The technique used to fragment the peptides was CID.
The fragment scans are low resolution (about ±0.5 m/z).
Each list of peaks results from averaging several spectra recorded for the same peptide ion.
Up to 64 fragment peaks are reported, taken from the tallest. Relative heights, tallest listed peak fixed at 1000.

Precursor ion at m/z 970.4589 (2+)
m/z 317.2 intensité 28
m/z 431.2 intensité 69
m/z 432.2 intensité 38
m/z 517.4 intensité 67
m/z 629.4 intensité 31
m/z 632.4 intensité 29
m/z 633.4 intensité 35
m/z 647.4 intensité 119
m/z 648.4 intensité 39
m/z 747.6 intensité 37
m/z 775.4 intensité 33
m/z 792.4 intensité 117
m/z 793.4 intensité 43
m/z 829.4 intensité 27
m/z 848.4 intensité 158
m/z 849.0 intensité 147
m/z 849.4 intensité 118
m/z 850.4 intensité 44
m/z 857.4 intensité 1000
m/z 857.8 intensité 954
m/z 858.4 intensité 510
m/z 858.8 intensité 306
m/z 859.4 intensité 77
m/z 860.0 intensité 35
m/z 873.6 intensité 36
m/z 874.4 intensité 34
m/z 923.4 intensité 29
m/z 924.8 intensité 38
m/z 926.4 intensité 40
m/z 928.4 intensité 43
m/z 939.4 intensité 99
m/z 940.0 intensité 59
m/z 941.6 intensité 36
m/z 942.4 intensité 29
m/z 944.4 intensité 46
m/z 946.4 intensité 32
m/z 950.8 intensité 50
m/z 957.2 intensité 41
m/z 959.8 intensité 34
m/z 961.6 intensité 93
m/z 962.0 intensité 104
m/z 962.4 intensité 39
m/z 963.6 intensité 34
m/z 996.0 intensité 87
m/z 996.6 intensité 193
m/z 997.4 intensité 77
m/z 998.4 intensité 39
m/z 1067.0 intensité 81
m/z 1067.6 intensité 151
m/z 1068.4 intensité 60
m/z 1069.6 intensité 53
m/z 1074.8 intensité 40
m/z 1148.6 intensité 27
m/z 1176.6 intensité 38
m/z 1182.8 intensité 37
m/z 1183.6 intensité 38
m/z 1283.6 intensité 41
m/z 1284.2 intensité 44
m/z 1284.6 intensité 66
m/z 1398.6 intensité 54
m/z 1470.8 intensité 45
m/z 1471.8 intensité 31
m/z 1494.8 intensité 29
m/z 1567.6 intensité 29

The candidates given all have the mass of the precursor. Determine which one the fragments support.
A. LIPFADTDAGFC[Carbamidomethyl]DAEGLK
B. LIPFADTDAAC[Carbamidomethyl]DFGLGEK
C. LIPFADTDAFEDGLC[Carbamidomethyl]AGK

Answer: A
Count of matched b and y ions: 15 for A, 9 for B and 9 for C.

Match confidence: 99%
Peak assignments:
317.2,y3
517.4,y5
629.4,a6
632.4,y6
775.4,y7-NH3
792.4,y7
793.4,y7+i
848.4,y16-H2O^2
857.4,y16^2
873.6,b8
926.4,b9-H2O
939.4,y8
944.4,b9
961.6,prec-H2O^2
996.6,y9
997.4,y9+i
1067.6,y10
1068.4,y10+i
1148.6,b11
1283.6,y12
1398.6,y13
1494.8,b14